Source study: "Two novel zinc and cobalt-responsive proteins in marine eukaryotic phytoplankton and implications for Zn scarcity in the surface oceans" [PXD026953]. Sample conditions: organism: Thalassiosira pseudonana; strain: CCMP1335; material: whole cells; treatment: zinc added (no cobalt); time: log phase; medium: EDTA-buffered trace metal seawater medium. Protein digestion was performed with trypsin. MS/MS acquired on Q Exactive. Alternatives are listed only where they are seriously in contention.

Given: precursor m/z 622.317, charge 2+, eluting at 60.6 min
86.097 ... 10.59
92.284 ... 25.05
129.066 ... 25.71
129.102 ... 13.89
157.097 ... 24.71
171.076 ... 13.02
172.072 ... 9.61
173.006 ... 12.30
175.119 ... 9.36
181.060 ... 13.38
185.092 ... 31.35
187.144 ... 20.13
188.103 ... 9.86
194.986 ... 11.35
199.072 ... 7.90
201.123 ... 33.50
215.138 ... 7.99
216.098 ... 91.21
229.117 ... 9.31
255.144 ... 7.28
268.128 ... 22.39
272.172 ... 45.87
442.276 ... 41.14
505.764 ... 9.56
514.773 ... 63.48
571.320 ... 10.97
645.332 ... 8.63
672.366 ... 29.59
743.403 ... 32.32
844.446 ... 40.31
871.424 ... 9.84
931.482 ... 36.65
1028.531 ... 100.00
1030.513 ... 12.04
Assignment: TNPSTATEGIPR [confident]
Elemental formula: C51H86N16O20
Matched intensity: 71%
Cleavages seen: 9 of 11
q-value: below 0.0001
Observed mass: 1242.619 Da
Order not shown by the fragments: T1-N2, G9-I10
Peak annotations: y1 175.119 | y2 272.172 | y4 442.276 | y5 571.320 | y6 672.366 | y7 743.403 | y8 844.446 | y9 931.482 | y10 1028.531 | y10^2+ 514.773 | b2 216.098 | y2-17 255.144 | y10-18^2+ 505.764 | b2-17 199.072 | a2 188.103 | int. PS-28 157.097 | int. PS 185.092 | immonium L/I 86.097